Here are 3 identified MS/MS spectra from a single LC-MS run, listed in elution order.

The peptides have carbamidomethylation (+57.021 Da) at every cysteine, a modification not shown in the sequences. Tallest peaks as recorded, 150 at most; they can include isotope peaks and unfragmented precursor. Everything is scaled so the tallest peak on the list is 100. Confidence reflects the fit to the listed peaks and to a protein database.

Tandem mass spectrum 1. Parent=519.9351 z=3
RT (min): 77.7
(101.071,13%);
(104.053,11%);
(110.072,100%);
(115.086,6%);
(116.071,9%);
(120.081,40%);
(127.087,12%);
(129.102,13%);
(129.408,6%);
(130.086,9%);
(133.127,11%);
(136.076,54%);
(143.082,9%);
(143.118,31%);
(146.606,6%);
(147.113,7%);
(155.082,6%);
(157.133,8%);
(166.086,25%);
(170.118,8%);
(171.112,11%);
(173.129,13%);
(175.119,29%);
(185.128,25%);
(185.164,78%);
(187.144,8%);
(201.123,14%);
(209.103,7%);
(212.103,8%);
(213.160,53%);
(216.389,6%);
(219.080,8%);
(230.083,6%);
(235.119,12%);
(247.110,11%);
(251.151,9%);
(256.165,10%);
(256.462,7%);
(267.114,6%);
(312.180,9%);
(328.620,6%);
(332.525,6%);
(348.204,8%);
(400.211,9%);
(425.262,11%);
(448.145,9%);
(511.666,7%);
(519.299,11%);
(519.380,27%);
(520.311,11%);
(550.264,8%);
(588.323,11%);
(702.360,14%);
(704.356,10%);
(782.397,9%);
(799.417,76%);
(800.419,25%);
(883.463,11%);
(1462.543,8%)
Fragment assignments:
* 175.119 = y1 +R
* 312.180 = y2 +H
* 425.262 = y3 +L
* 588.323 = y4 +Y
* 702.360 = y5 +N
* 799.417 = y6 +P
* 400.211 = y6++
* 550.264 = y9++ +AND
* 213.160 = b2 +VL
* 782.397 = y6-NH3
* 185.164 = a2
* 212.103 = PN internal
* 219.080 = M[Oxidation]A internal
* 247.110 = VM[Oxidation] internal
* 251.151 = LH internal
* 448.145 = M[Oxidation]AND internal
* 104.053 = M immonium
* 110.072 = H immonium
* 136.076 = Y immonium
* 800.419 = y6 isotope
Candidates, best first:
  VLVM[Oxidation]ANDPNYLHR, 99%
Organism: Homo sapiens

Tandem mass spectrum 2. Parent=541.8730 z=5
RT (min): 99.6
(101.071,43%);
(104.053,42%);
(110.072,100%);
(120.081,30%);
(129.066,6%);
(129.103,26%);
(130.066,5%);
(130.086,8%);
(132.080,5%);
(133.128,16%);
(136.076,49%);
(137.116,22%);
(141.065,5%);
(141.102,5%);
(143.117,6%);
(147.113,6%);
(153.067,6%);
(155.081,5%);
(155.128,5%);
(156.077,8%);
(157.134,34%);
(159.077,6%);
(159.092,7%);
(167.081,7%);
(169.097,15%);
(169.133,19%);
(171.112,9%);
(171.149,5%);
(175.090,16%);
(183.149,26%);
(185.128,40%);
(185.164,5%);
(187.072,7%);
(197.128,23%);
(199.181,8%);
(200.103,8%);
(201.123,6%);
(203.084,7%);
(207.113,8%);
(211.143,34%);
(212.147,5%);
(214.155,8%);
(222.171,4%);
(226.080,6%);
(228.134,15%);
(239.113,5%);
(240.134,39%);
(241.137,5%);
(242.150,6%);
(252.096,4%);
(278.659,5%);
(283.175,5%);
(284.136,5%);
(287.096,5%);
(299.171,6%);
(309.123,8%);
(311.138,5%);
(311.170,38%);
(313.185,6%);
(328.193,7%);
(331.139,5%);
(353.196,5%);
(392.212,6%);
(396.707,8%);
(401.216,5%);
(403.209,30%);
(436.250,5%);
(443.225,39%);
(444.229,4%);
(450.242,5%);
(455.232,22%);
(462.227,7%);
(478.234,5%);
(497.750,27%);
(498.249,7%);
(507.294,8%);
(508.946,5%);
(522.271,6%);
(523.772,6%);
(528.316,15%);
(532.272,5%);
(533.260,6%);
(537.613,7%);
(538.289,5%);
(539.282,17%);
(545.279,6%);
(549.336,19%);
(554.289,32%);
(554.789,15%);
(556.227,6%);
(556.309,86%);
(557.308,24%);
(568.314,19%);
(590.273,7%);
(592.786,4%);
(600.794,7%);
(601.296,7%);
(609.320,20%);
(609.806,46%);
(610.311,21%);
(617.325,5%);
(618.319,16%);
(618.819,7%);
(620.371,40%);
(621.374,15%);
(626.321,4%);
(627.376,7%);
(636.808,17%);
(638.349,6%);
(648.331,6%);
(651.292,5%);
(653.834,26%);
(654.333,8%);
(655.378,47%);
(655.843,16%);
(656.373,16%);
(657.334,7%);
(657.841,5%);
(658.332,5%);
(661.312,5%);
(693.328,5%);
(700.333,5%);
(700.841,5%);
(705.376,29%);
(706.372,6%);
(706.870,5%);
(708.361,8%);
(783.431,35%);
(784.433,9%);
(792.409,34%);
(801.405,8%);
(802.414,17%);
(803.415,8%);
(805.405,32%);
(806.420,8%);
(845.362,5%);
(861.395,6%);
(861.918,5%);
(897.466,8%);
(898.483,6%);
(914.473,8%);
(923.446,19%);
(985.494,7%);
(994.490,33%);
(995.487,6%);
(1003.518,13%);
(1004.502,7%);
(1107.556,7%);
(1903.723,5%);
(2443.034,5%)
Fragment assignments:
* 147.113 = y1 +K
* 455.232 = y4 +NGH
* 568.314 = y5 +L
* 705.376 = y6 +H
* 353.196 = y6++
* 792.409 = y7 +S
* 396.707 = y7++
* 923.446 = y8 +M
* 462.227 = y8++
* 994.490 = y9 +A
* 497.750 = y9++
* 1107.556 = y10 +L
* 554.289 = y10++
* 618.319 = y11++ +Q
* 653.834 = y12++ +A
* 443.225 = b4
* 556.309 = b5 +L
* 278.659 = b5++
* 655.378 = b6 +V
* 328.193 = b6++
* 783.431 = b7 +Q
* 914.473 = b8 +M
* 985.494 = b9 +A
* 700.333 = b13++
* 129.103 = y1-H2O
* 130.086 = y1-NH3
* 545.279 = y10-H2O++
* 609.320 = y11-H2O++
* 609.806 = y11-NH3++
* 240.134 = b2-H2O
* 538.289 = b5-H2O
* 539.282 = b5-NH3
* 638.349 = b6-NH3
* 897.466 = b8-NH3
* 627.376 = a6
* 157.134 = AL-CO internal
* 159.077 = AD-CO internal
* 175.090 = MA-CO internal
* 185.128 = AL internal
* 187.072 = AD internal
* 200.103 = QA internal
* 203.084 = MA internal
* 214.155 = QL-CO internal
* 228.134 = VQ internal
* 242.150 = QL internal
* 287.096 = DGN internal
* 299.171 = NAL internal
* 313.185 = AQL internal
* 331.139 = QMA internal
* 444.229 = QLAM internal
* 101.071 = Q immonium
* 104.053 = M immonium
* 110.072 = H immonium
* 241.137 = b2-H2O isotope
* 498.249 = y9++ isotope
* 554.789 = y10++ isotope
* 557.308 = b5 isotope
* 610.311 = y11-NH3++ isotope
* 618.819 = y11++ isotope
* 654.333 = y12++ isotope
* 700.841 = b13++ isotope
* 784.433 = b7 isotope
* 995.487 = y9 isotope
Candidates, best first:
  KENALVQMADGNQAQLAMSHLNGHK, 99%
Organism: Homo sapiens

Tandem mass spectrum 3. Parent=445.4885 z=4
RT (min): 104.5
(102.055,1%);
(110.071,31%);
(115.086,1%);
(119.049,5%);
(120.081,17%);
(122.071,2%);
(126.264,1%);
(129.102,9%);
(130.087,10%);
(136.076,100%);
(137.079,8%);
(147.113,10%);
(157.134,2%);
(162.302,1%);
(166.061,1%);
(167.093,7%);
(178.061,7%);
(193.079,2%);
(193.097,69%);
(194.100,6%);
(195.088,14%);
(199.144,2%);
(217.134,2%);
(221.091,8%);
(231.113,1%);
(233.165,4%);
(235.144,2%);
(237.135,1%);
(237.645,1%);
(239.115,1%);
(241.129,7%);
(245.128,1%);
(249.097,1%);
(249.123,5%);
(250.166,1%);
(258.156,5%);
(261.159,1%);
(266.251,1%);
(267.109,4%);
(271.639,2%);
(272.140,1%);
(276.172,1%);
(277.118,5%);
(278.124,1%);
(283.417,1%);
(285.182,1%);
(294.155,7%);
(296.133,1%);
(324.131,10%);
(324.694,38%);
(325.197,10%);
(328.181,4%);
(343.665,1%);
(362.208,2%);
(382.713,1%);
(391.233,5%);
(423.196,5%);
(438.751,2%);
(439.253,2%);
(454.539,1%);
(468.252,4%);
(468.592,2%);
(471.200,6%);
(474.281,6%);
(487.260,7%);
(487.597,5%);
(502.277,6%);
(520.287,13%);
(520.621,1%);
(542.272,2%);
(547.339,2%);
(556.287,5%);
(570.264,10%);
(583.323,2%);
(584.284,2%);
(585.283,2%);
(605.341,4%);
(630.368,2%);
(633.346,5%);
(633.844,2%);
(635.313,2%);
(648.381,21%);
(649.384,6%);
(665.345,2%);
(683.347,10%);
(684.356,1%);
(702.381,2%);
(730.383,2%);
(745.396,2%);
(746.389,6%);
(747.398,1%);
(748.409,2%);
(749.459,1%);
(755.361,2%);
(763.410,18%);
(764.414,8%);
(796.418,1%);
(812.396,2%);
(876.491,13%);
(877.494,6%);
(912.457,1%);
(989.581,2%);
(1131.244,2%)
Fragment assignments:
* 147.113 = y1 +K
* 391.233 = y3 +PF
* 547.339 = y4 +R
* 648.381 = y5 +T
* 324.694 = y5++
* 763.410 = y6 +D
* 876.491 = y7 +L
* 438.751 = y7++
* 989.581 = y8 +I
* 633.346 = y10++ +EF
* 468.252 = y11+++ +H
* 730.383 = y12++ +G
* 487.260 = y12+++
* 520.287 = y13+++ +V
* 221.091 = b2 +GY
* 129.102 = y1-H2O
* 130.087 = y1-NH3
* 276.172 = y2-H2O
* 630.368 = y5-H2O
* 745.396 = y6-H2O
* 746.389 = y6-NH3
* 193.097 = a2
* 167.093 = GH-CO internal
* 195.088 = GH internal
* 217.134 = PF-CO internal
* 233.165 = FI-CO internal
* 239.115 = HE-CO internal
* 245.128 = PF internal
* 249.097 = HE-H2O internal
* 249.123 = EF-CO internal
* 258.156 = TR internal
* 261.159 = FI internal
* 267.109 = HE internal
* 277.118 = EF internal
* 294.155 = VGH internal
* 324.131 = GHE internal
* 423.196 = VGHE internal
* 471.200 = GHEF internal
* 502.277 = TRPF internal
* 102.055 = E immonium
* 110.071 = H immonium
* 120.081 = F immonium
* 136.076 = Y immonium
* 137.079 = Y immonium isotope
* 194.100 = a2 isotope
* 278.124 = EF internal isotope
* 325.197 = y5++ isotope
* 487.597 = y12+++ isotope
* 520.621 = y13+++ isotope
* 633.844 = y10++ isotope
* 649.384 = y5 isotope
* 747.398 = y6-NH3 isotope
* 764.414 = y6 isotope
* 877.494 = y7 isotope
Candidates, best first:
  GYVGHEFILDTRPFK, 99%
Organism: Homo sapiens

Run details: Sample source (organism): Homo sapiens. Sample details: material: cultured cells; method: SILAC triplex (light, medium, heavy), Q Exactive HCD DDA; mixed cell types: embryonic stem cells, embryonic stem cell-derived MSC, bone marrow-derived MSC; extract: cytosolic protein fraction; fraction: 9. Proteolytic enzyme: trypsin. For these spectra the fragmentation method was HCD.